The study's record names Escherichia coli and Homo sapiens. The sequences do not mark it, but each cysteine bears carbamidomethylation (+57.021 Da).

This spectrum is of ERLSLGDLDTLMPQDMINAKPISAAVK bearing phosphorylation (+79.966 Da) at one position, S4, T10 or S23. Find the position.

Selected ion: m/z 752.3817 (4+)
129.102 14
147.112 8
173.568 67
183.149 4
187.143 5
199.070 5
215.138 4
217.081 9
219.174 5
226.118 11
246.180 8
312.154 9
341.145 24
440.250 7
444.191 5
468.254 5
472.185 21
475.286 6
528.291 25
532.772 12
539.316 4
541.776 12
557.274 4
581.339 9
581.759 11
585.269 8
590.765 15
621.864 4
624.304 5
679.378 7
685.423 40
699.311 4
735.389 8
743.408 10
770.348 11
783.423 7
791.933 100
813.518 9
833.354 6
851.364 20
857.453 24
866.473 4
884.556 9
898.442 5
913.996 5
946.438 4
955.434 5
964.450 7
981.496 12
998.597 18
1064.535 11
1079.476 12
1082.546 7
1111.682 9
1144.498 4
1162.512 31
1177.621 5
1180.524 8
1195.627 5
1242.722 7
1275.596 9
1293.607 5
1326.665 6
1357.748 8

For b7 at 851.364, b8 at 964.450 and b9 at 1079.476, S4 gives a match and placement on T10 gives none. The modification must be on S4, not on S23, to fit y15^3 at 528.291, y7 at 685.423 and y15^2 at 791.933. The modification is located at S4, i.e. ERLS(ph)LGDLDTLMPQDMINAKPISAAVK.

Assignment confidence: 0.99
Peak labels:
129.102  y1-H2O
147.112  y1
187.143  internal-TL-CO
199.070  internal-DT-H2O
215.138  internal-TL
217.081  internal-DT
226.118  internal-PQ
246.180  y2
341.145  internal-PQD
440.250  internal-PISAA
468.254  b4-H3PO4
472.185  internal-MPQD
475.286  y5
528.291  y15^3
539.316  internal-PISAAV
541.776  b10-H3PO4^2
581.339  b5-H3PO4
581.759  b10-H2O^2
585.269  internal-PQDMI
590.765  b10^2
621.864  y12^2
679.378  y13^2
685.423  y7
699.311  internal-PQDMIN
743.408  y14^2
783.423  y15-NH3^2
791.933  y15^2
813.518  y8
833.354  b7-H2O
851.364  b7
857.453  y16^2
866.473  b8-H3PO4
884.556  y9
913.996  y17^2
946.438  b8-H2O
964.450  b8
981.496  b9-H3PO4
998.597  y10
1079.476  b9
1082.546  b10-H3PO4
1111.682  y11
1162.512  b10-H2O
1180.524  b10
1195.627  b11-H3PO4
1242.722  y12
1275.596  b11-H2O
1293.607  b11
1326.665  b12-H3PO4
1357.748  y13